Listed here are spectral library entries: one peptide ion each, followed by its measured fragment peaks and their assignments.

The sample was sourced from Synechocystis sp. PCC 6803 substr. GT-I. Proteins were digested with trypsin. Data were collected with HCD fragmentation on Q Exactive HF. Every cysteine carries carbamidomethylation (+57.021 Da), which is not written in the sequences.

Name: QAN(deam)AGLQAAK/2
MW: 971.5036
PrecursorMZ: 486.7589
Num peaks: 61
70.029 7
72.989 3
84.045 21 immonium Q-NH3
84.081 6 immonium K-NH3
86.588 3
88.040 5
101.071 24 a1
103.927 3
105.732 3
129.102 19 y1-H2O
130.087 6 y1-NH3
147.113 40 y1
154.098 15
155.082 38
159.077 37 internal-AN(deam)-CO
172.108 38 a2
182.092 28 b2-H2O
183.077 28 b2-NH3
183.085 3
187.072 11 internal-AN(deam)
196.871 4
200.103 25 b2
209.990 45
210.003 6
218.150 21 y2
242.149 4 internal-LQ
252.098 4
255.473 3
256.717 3
289.188 33 y3
297.120 33 b3-H2O
298.103 7 b3-NH3
299.172 4 internal-GLQ
299.255 3
320.701 3
323.135 5
341.146 6
368.156 6 b4-H2O
369.140 15 b4-NH3
380.156 4
400.219 6 y4-NH3
408.152 4
417.246 22 y4
425.180 3 b5-H2O
426.162 18 b5-NH3
431.798 4
476.532 3
477.261 4
477.754 100 p-H2O^2
530.330 7 y5
538.262 6 b6-H2O
555.784 3
556.273 4 b6
577.563 5
587.351 81 y6
641.957 4
658.388 32 y7
666.322 6 b7-H2O
737.357 5 b8-H2O
773.417 37 y8
844.455 5 y9
Chance of being right: 0.99

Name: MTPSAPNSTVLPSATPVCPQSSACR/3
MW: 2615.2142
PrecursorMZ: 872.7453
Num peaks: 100
185.092 7 internal-PS
194.030 3
197.129 9 internal-PV
205.101 5 a2
212.103 3 internal-PN
229.118 1
233.095 7 b2
238.119 21 internal-PSA-H2O
256.129 12 internal-PSA
298.175 1 internal-LPS
299.135 4 internal-PNS
304.215 3
311.171 2
313.150 3 internal-PQS
329.182 3
339.167 11
357.158 15 internal-PVC
357.177 13 internal-TPSA
368.684 3
382.172 3
400.182 1 internal-PNST
403.185 8 y7^2
406.186 3 y3
415.182 4
426.188 1
467.223 1 internal-PSAPN
470.207 7 b5-H2O
470.261 3
471.256 1
474.193 3 y8-H2O^2
481.240 5
483.199 16 y8^2
484.727 1
488.216 5 b5
493.220 5 y4
499.253 5 internal-PNSTV
499.767 2
500.263 3
539.175 3
550.276 1
552.788 1
554.256 3 internal-PSAPNS
580.251 7 y5
581.260 36 y10^2
584.338 1
594.323 4
612.335 9 internal-PNSTVL
631.784 8 y11^2
637.293 3
655.303 3
695.318 2
708.309 3 y6
713.328 2
736.364 5
750.340 9 y14-H2O^2
754.372 10
759.345 15 y14^2
805.362 65 y7
806.883 1 y15-H2O^2
812.445 1
815.888 5 y15^2
841.421 1
849.451 4
850.440 3
867.458 16
869.380 3 b9-H2O
887.391 4 b9
965.393 37 y8
968.443 3 b10-H2O
968.498 3
986.461 9 b10
1056.004 2 y20-H2O^2
1060.477 1
1063.522 3
1064.456 10 y9
1066.458 1
1081.535 9 b11-H2O
1083.526 2
1099.544 15 b11
1122.573 2
1131.517 1
1144.491 1 y10-NH3
1161.513 100 y10
1217.560 2
1218.551 6
1223.620 4
1262.562 14 y11
1333.594 3 y12
1336.652 1 b14-H2O
1355.668 1
1420.643 3 y13
1437.702 3 b15-H2O
1438.698 4 b15-NH3
1455.712 5 b15
1499.679 5 y14-H2O
1500.681 6 y14-H2O 13C
1517.684 23 y14
1616.857 5
1618.840 3
1630.764 1 y15
Chance of being right: 0.99

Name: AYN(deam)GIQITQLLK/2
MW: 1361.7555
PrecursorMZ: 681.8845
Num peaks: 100
101.071 5 immonium Q
110.072 6
120.081 10
129.066 2
129.102 5 y1-H2O
130.086 6 y1-NH3
136.076 80 immonium Y
143.118 3 internal-GI-CO
145.061 4
147.113 15 y1
157.134 2
171.113 3 internal-GI
175.119 5
185.129 3
187.072 2
187.145 4 internal-IT-CO
197.129 2 internal-IT-H2O
199.181 7 internal-LL-CO
207.113 100 a2
215.139 3 internal-IT
219.149 4
227.175 9 internal-LL
230.114 3 internal-TQ
235.108 17 b2
240.134 6
242.150 6 internal-IQ
244.093 4
258.145 7
260.197 9 y2
261.160 2
275.176 2
279.098 2 internal-YN(deam)
286.140 7 internal-N(deam)GI
299.139 6
303.168 3
315.130 2
325.188 3 internal-QIT-H2O
326.171 2
329.182 2
336.119 5 internal-YN(deam)G
341.145 3
343.198 7 internal-QIT
355.233 2 internal-IQI
357.177 6
369.177 3
373.281 7 y3
374.245 2
375.248 2
401.221 2
403.198 5
407.157 3 b4
413.263 3 y7-H2O^2
414.199 6 internal-N(deam)GIQ
421.209 4
428.287 4
444.220 12
454.231 2
456.282 4 internal-IQIT
471.256 2 internal-QITQ
474.235 3
475.217 2
484.308 2
492.245 6
501.340 7 y4
527.283 4
567.314 3
584.338 2
602.388 26 y5
628.334 3
646.367 7 y11^2
676.091 2
676.423 3
715.471 24 y6
739.369 2
752.393 2
756.389 3
803.903 6
816.475 3
820.403 3
825.522 4 y7-H2O
826.505 13 y7-NH3
843.530 33 y7
851.461 2
865.479 3
866.399 2
869.476 6
886.505 3
887.511 6
933.486 5
956.614 9 y8
962.472 3
982.557 2
987.578 2
1013.635 9 y9
1035.565 2
1110.658 3 y10-H2O
1111.642 4 y10-NH3
1128.663 48 y10
1134.652 3
1142.637 7
Chance of being right: 0.99

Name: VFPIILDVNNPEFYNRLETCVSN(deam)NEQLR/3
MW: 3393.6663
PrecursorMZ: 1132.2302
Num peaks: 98
243.109 6
245.129 4 internal-FP
247.144 26 b2
296.234 4
324.228 59 internal-PII
342.201 5 internal-ILD
344.197 20 b3
358.212 8 internal-FPI
373.139 10
409.317 7
416.260 4 y3
423.296 6
429.286 7 a4
435.224 7
437.312 15 internal-PIIL
457.280 15 b4
471.295 9 internal-FPII
506.334 4
534.329 6
536.381 4
542.372 7 a5
545.304 13 y4
552.340 29 internal-PIILD
570.365 16 b5
584.381 3
611.266 5
651.408 9 internal-PIILDV
659.347 58 y5
683.450 6 b6
686.372 4
754.338 4
756.365 4 y6-H2O
765.456 4
774.372 8 y6
861.406 10 y7
867.416 5 y14^2
879.493 6
897.546 4 b8
948.945 7 y15^2
954.834 3
960.471 4 y8
1019.473 4
1022.483 11 y16^2
1026.549 7
1044.511 4
1044.843 9
1050.185 18 y26^3
1087.002 3 y17^2
1099.207 4 y27^3
1118.544 5
1119.546 5
1120.509 4 y9
1123.022 4
1127.022 4 y18-NH3^2
1135.530 70 y18^2
1184.043 4 y19-NH3^2
1192.553 28 y19^2
1218.615 4
1221.553 10 y10
1241.060 5 y20-NH3^2
1249.572 66 y20^2
1255.058 3
1257.678 4
1288.640 4
1289.654 5
1290.604 6 y21-NH3^2
1294.612 3
1299.107 49 y21^2
1347.631 4
1348.110 10 y22-NH3^2
1350.594 4 y11
1356.621 94 y22^2
1392.671 4
1404.660 7 y23-NH3^2
1406.692 3
1413.163 100 y23^2
1419.155 3
1461.197 8 y24-NH3^2
1465.714 3
1469.705 71 y24^2
1479.733 5
1480.234 18
1526.253 14 y25^2
1557.758 4
1559.767 3
1560.771 7
1566.257 4 y26-NH3^2
1574.774 40 y26^2
1606.792 4
1611.717 5
1816.916 9
1839.798 4
2053.889 5
2100.037 3
2166.964 5
2167.972 7
2280.066 4
2491.203 4
Chance of being right: 0.98